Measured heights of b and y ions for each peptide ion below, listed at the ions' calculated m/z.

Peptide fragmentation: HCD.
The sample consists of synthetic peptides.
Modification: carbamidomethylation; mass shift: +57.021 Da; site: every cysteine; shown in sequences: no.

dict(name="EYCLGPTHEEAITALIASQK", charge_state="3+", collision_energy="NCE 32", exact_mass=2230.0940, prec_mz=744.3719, ions={147.113: (22, "y1"), 275.171: (8, "y2"), 293.113: (13, "b2"), 362.203: (41, "y3"), 433.241: (56, "y4"), 453.144: (31, "b3"), 546.325: (46, "y5"), 659.409: (50, "y6"), 705.883: (25, "y13 2+"), 730.446: (46, "y7"), 804.933: (24, "y15 2+"), 831.493: (88, "y8"), 833.444: (100, "y16 2+"), 889.986: (49, "y17 2+"), 944.578: (18, "y9"), 970.001: (43, "y18 2+"), 1015.615: (18, "y10"), 1144.657: (16, "y11"), 1273.700: (15, "y12"), 1287.531: (15, "b11")})

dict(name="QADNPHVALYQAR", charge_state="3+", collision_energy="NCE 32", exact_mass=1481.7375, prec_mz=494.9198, ions={175.119: (20, "y1"), 200.103: (1, "b2"), 246.156: (10, "y2"), 269.143: (2, "y4 2+"), 332.146: (2, "b6 2+"), 374.215: (23, "y3"), 479.267: (23, "y8 2+"), 527.793: (33, "y9 2+"), 537.278: (47, "y4"), 642.328: (13, "y11 2+"), 650.362: (34, "y5"), 677.847: (7, "y12 2+"), 721.399: (100, "y6"), 762.353: (41, "b7"), 820.468: (63, "y7"), 957.526: (8, "y8"), 1054.579: (2, "y9")})

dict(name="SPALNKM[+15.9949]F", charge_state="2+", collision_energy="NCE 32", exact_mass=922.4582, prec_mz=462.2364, ions={166.086: (19, "y1"), 185.092: (83, "b2"), 256.129: (67, "b3"), 306.179: (1, "b6 2+"), 313.122: (32, "y2"), 334.675: (2, "y5 2+"), 369.213: (11, "b4"), 379.697: (2, "b7 2+"), 418.720: (100, "y7 2+"), 441.217: (34, "y3"), 483.256: (7, "b5"), 555.260: (41, "y4"), 611.351: (14, "b6"), 668.344: (36, "y5"), 739.381: (50, "y6"), 758.387: (3, "b7"), 836.433: (4, "y7")})

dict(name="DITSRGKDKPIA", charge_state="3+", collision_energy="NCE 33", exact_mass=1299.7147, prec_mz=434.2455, ions={203.139: (2, "y2"), 229.118: (6, "b2"), 300.192: (14, "y3"), 330.166: (1, "b3"), 364.719: (1, "y7 2+"), 428.287: (2, "y4"), 437.225: (1, "b8 2+"), 442.769: (1, "y8 2+"), 486.285: (11, "y9 2+"), 536.809: (100, "y10 2+"), 543.314: (1, "y5"), 593.351: (2, "y11 2+"), 606.341: (1, "b11 2+"), 728.430: (1, "y7"), 758.416: (1, "b7")})

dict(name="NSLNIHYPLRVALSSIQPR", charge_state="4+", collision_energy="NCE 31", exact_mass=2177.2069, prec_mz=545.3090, ions={175.119: (9, "y1"), 202.082: (7, "b2"), 257.161: (3, "y4 2+"), 272.172: (20, "y2"), 315.166: (3, "b3"), 344.193: (4, "y6 2+"), 400.230: (23, "y3"), 446.273: (2, "y12 3+"), 513.314: (7, "y4"), 546.314: (100, "y14 3+"), 584.009: (3, "y15 3+"), 600.346: (7, "y5"), 622.023: (17, "y16 3+"), 659.718: (25, "y17 3+"), 668.907: (62, "y12 2+"), 687.378: (11, "y6"), 688.729: (21, "y18 3+"), 689.883: (2, "b12 2+"), 750.438: (31, "y13 2+"), 789.941: (2, "b14 2+"), 818.968: (17, "y14 2+"), 875.510: (4, "y15 2+"), 932.531: (3, "y16 2+")})

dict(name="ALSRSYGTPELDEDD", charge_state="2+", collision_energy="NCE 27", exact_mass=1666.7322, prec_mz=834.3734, ions={134.045: (5, "y1"), 185.128: (3, "b2"), 249.072: (18, "y2"), 272.160: (1, "b3"), 378.114: (7, "y3"), 418.717: (1, "b8 2+"), 428.262: (4, "b4"), 467.243: (1, "b9 2+"), 493.141: (9, "y4"), 515.294: (4, "b5"), 531.764: (7, "b10 2+"), 588.306: (4, "b11 2+"), 606.225: (10, "y5"), 645.820: (6, "b12 2+"), 678.357: (15, "b6"), 710.341: (5, "b13 2+"), 735.268: (1, "y6"), 735.378: (9, "b7"), 742.313: (1, "y13 2+"), 767.855: (2, "b14 2+"), 832.321: (55, "y7"), 836.426: (100, "b8"), 933.368: (2, "y8"), 990.390: (3, "y9"), 1062.521: (34, "b10"), 1153.453: (1, "y10"), 1175.605: (27, "b11"), 1240.485: (1, "y11"), 1290.632: (14, "b12"), 1396.586: (1, "y12"), 1419.675: (5, "b13"), 1483.618: (2, "y13")})

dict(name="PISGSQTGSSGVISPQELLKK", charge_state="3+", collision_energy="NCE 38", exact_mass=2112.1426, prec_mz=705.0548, ions={147.113: (39, "y1"), 211.144: (57, "b2"), 275.208: (43, "y2"), 298.176: (22, "b3"), 355.198: (10, "b4"), 388.292: (28, "y3"), 428.269: (73, "y7 2+"), 471.785: (30, "y8 2+"), 501.376: (38, "y4"), 570.288: (26, "b6"), 630.419: (27, "y5"), 671.336: (16, "b7"), 728.357: (13, "b8"), 758.477: (17, "y6"), 815.389: (7, "b9"), 855.530: (100, "y7"), 902.421: (6, "b10"), 942.562: (90, "y8"), 959.443: (31, "b11"), 1055.646: (47, "y9"), 1058.511: (16, "b12"), 1154.714: (3, "y10"), 1211.736: (12, "y11"), 1298.768: (9, "y12"), 1385.800: (5, "y13"), 1442.821: (9, "y14")})

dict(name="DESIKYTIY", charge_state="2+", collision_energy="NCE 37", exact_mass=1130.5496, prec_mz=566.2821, ions={182.081: (100, "y1"), 245.077: (58, "b2"), 295.165: (15, "y2"), 332.109: (44, "b3"), 445.193: (9, "b4"), 559.276: (1, "y4"), 573.288: (4, "b5"), 687.371: (10, "y5"), 736.351: (16, "b6"), 800.455: (1, "y6"), 837.399: (19, "b7"), 887.487: (2, "y7"), 950.483: (1, "b8")})

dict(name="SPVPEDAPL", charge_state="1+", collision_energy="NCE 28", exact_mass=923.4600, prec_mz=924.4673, ions={185.092: (4, "b2"), 229.155: (17, "y2"), 284.160: (8, "b3"), 300.192: (3, "y3"), 381.213: (3, "b4"), 415.219: (2, "y4"), 510.256: (5, "b5"), 625.283: (12, "b6"), 641.314: (100, "y6"), 696.320: (52, "b7"), 740.383: (6, "y7"), 793.373: (1, "b8"), 837.435: (1, "y8")})

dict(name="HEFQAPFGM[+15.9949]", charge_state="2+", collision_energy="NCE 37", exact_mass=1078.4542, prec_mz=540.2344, ions={166.053: (94, "y1"), 223.075: (100, "y2"), 267.109: (70, "b2"), 271.622: (8, "b4 2+"), 307.140: (5, "b5 2+"), 355.666: (1, "b6 2+"), 370.143: (17, "y3"), 414.177: (24, "b3"), 467.196: (38, "y4"), 538.233: (5, "y5"), 542.236: (44, "b4"), 613.273: (89, "b5"), 710.326: (6, "b6"), 857.394: (4, "b7"), 914.416: (4, "b8")})